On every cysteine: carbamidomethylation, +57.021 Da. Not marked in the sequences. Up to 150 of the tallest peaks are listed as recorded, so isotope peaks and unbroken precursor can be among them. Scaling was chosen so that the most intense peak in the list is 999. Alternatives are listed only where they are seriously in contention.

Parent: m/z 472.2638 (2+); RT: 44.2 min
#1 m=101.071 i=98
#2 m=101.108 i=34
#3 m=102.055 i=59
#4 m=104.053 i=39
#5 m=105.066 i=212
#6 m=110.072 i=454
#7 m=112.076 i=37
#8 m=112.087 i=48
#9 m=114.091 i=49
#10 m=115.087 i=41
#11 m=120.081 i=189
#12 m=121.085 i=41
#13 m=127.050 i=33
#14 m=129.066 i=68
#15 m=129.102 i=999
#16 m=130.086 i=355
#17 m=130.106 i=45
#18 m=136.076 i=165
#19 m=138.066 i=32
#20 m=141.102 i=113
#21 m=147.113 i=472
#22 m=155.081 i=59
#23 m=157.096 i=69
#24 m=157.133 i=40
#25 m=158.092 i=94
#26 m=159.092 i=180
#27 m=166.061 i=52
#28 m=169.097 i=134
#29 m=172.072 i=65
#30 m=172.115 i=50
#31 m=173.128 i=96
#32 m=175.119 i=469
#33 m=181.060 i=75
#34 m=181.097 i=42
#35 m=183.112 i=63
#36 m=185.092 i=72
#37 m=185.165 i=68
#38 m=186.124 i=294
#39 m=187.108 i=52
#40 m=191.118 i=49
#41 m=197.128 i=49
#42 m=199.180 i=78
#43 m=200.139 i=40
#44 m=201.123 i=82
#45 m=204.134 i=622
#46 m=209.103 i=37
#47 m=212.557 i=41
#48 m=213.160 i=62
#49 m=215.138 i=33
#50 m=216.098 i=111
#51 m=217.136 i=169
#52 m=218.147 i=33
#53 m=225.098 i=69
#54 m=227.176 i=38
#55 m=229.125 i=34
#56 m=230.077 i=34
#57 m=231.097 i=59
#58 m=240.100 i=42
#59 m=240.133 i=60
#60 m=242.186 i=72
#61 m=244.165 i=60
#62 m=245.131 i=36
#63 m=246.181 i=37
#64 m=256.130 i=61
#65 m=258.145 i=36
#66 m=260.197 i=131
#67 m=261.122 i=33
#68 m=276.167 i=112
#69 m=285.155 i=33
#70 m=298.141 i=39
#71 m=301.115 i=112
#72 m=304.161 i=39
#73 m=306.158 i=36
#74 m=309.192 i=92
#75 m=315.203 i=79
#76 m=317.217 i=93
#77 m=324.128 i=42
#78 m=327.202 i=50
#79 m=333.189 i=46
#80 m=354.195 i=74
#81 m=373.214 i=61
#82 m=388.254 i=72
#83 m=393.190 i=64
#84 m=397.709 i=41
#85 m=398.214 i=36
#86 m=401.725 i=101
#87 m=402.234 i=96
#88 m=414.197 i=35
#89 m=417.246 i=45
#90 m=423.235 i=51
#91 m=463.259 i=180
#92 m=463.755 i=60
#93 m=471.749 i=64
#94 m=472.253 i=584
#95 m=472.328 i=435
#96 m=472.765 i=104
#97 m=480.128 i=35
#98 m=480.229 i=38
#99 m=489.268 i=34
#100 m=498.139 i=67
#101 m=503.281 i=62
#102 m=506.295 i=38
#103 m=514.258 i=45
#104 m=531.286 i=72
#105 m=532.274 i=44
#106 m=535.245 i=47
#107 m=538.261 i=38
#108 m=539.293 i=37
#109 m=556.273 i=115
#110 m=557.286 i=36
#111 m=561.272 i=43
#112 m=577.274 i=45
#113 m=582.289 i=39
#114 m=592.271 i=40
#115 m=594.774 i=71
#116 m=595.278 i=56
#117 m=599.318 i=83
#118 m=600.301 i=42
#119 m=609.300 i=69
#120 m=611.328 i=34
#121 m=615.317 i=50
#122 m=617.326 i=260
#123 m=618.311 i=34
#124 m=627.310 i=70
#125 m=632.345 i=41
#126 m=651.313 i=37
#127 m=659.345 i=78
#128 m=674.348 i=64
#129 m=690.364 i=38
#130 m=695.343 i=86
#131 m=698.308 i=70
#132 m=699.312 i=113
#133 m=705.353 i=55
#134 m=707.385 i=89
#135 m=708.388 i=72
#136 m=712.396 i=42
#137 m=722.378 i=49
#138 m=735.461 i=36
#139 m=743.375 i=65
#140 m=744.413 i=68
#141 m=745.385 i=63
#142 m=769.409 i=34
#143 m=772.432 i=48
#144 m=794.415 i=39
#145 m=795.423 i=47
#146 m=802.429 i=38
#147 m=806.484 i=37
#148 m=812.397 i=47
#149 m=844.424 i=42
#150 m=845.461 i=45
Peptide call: [Formyl]-IGKNDAIGK
ID confidence: 0.90
Chemical formula: C40H70N12O14
Calculated mass: 942.5134 Da
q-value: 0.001
Species: Mus musculus
Precursor neutral mass: 942.513 Da
Stretches of unproven order: none
Assigned peaks: {"101.108": "Imm-K", "114.091": "a1", "129.102": "y1-H2O", "130.086": "y1-NH3", "130.106": "y1-H2O+i", "147.113": "y1", "181.097": "b2-H2O", "186.124": "y2-H2O", "187.108": "y2-NH3", "204.134": "y2", "301.115": "int(NDA)", "309.192": "b3-H2O", "317.217": "y3", "327.202": "b3", "373.214": "y7²⁺", "388.254": "y4", "401.725": "y8²⁺", "414.197": "int(NDAI)", "423.235": "b4-H2O", "463.259": "precursor-H2O²⁺", "503.281": "y5", "538.261": "b5-H2O", "556.273": "b5", "599.318": "y6-H2O", "600.301": "y6-NH3", "609.300": "b6-H2O", "617.326": "y6", "627.310": "b6", "722.378": "b7-H2O"}

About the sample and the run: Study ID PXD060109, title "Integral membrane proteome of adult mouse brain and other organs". Derived from Mus musculus. The sample: genotype: wild type; material: forebrain; extract: integral membrane fraction (carbonate-extracted); time: adult. Enzyme used for proteolysis: trypsin.